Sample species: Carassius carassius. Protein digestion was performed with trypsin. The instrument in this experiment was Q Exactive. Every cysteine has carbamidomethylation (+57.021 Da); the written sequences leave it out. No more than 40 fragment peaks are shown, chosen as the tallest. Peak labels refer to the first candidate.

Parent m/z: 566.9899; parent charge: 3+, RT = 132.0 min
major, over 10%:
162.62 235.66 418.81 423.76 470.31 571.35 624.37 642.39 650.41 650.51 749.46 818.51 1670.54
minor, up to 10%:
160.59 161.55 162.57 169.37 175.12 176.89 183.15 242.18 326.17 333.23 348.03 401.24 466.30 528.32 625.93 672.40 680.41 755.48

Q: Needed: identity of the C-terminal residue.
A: Arginine (R).

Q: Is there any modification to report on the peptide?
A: Yes, it carries phosphorylation on S7.

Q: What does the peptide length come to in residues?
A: Number of residues: 15.

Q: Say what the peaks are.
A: 175.12 y1+; 235.66 y4++; 242.18 b2+; 326.17 internal-PLD; 423.76 b8-H3PO4++; 470.31 y4+; 571.35 y5+; 642.39 y6+; 749.46 b7-H3PO4+; 755.48 y7+

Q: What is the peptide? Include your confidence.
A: KLPLDLS(+79.97)PLATPVVR, 99%

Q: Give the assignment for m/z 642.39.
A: The ion y6+ accounts for m/z 642.39: the last 6 residues (ATPVVR), charge 1+.

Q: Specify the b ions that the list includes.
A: b2.